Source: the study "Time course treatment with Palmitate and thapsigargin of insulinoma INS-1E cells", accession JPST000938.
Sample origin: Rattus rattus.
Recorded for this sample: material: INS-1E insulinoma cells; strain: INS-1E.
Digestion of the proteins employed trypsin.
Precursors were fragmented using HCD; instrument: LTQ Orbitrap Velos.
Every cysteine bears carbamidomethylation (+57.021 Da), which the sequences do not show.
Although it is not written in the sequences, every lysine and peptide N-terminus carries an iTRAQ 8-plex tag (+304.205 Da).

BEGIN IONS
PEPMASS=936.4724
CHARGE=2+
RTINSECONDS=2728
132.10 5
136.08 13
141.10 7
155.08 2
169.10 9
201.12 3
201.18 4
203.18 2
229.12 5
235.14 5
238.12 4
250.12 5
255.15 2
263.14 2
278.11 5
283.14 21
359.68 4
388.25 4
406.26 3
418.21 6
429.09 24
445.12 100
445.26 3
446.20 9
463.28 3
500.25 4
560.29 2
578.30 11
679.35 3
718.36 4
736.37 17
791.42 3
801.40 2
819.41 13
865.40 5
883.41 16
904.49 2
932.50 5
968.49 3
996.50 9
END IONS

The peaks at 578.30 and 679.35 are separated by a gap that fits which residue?
The interval measures 101.05 and matches threonine (T), residue mass 101.05.

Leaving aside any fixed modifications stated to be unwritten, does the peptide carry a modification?
Yes, it has oxidation on M6.

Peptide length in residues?
Number of residues: 15.

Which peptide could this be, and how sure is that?
TGDTGM[+15.9949]LPANYVEAI, 99%

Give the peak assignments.
132.10 = y1, 406.26 = b1, 463.28 = b2, 578.30 = b3, 679.35 = b4, 736.37 = b5, 883.41 = b6, 996.50 = b7, 560.29 = b3-H2O, 718.36 = b5-H2O, 819.41 = b6-CH4SO, 865.40 = b6-H2O, 932.50 = b7-CH4SO, 968.49 = a7, 283.14 = internal PAN, 446.20 = internal PANY, 136.08 = Y immonium

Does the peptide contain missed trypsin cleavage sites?
None present.

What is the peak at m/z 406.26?
The signal at m/z 406.26 corresponds to b1, namely the first residue (T), charge 1+.

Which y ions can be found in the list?
y1.